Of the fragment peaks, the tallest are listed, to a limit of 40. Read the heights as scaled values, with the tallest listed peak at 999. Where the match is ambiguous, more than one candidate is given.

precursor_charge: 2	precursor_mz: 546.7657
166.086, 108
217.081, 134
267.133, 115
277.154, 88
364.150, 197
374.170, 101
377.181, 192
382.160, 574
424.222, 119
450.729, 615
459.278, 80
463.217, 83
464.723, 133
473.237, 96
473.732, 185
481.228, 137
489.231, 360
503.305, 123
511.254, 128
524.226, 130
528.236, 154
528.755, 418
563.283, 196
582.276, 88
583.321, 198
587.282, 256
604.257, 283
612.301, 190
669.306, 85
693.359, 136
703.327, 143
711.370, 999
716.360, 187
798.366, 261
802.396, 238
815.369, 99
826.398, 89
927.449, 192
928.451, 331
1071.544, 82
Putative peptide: LYFSTVDTF
Match confidence: 99%
Calculated mass: 1091.5175 Da
Cleavages seen: 7 of 8
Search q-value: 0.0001
From protein: EvC complex member EVC (EVC, P57679)
Position in protein: 523-531
Protein's organism: Homo sapiens
Residues whose order the peaks leave open: L1-Y2
Peaks accounted for:
166.086, 108 <y1>
217.081, 134 <DT internal>
267.133, 115 <y2>
277.154, 88 <b2>
364.150, 197 <y3-H2O>
374.170, 101 <?>
377.181, 192 <?>
382.160, 574 <y3>
424.222, 119 <b3>
450.729, 615 <?>
459.278, 80 <?>
463.217, 83 <y4-H2O>
464.723, 133 <?>
473.237, 96 <?>
473.732, 185 <?>
481.228, 137 <y4>
489.231, 360 <?>
503.305, 123 <?>
511.254, 128 <b4>
524.226, 130 <?>
528.236, 154 <?>
528.755, 418 <?>
563.283, 196 <?>
582.276, 88 <y5>
583.321, 198 <?>
587.282, 256 <?>
604.257, 283 <?>
612.301, 190 <b5>
669.306, 85 <y6>
693.359, 136 <b6-H2O>
703.327, 143 <?>
711.370, 999 <b6>
716.360, 187 <?>
798.366, 261 <y7-H2O>
802.396, 238 <?>
815.369, 99 <?>
826.398, 89 <b7>
927.449, 192 <b8>
928.451, 331 <?>
1071.544, 82 <?>

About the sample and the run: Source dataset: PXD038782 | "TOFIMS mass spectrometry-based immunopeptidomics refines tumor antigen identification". Species: Homo sapiens. The sample: extract: HLA ligand immunoaffinity purification; method: Orbitrap Fusion Lumos DDA. Undigested sample; no protease applied. Fragmentation was carried out by CID.